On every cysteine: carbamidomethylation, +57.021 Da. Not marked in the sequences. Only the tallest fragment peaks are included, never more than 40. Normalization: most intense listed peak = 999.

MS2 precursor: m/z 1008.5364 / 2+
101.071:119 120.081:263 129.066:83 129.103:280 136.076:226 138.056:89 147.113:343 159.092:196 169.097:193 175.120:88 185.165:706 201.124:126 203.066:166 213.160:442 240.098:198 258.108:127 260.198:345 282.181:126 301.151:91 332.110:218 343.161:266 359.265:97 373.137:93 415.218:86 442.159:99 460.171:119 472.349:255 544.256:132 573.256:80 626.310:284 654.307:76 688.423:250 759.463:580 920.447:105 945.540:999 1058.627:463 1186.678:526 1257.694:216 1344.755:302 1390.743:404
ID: LVSDEQSAQLWASELVLK (0.99)
PTMs: none; Molecular formula: C90H146N22O30; Calculated monoisotopic mass: 2015.0575 Da; Error: +0.4 ppm; Bond coverage: 13 of 17; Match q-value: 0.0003; Organism: Trypanosoma brucei; Observed mass: 2015.058 Da
Fragment ions:
101.071 119 Q immonium
120.081 263 unknown
129.066 83 unknown
129.103 280 y1-H2O
136.076 226 unknown
138.056 89 unknown
147.113 343 y1
159.092 196 W immonium
169.097 193 unknown
175.120 88 unknown
185.165 706 a2
201.124 126 unknown
203.066 166 SD internal
213.160 442 b2
240.098 198 EQ-H2O internal
258.108 127 EQ internal
260.198 345 y2
282.181 126 b3-H2O
301.151 91 unknown
332.110 218 SDE internal
343.161 266 unknown
359.265 97 y3
373.137 93 DEQ internal
415.218 86 b4
442.159 99 unknown
460.171 119 SDEQ internal
472.349 255 y4
544.256 132 b5
573.256 80 unknown
626.310 284 unknown
654.307 76 b6-H2O
688.423 250 y6
759.463 580 y7
920.447 105 unknown
945.540 999 y8
1058.627 463 y9
1186.678 526 y10
1257.694 216 unknown
1344.755 302 y12
1390.743 404 unknown

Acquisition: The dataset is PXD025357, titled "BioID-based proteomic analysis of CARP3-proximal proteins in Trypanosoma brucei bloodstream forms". Source organism: Trypanosoma brucei. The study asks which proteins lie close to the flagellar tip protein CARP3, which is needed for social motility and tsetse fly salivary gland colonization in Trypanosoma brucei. Sample conditions: material: cells; time: bloodstream form. Protein cleavage by trypsin. The mass spectrometer used for acquisition was Q Exactive. Fragments with a clear isotope pattern were recalculated as singly charged ions.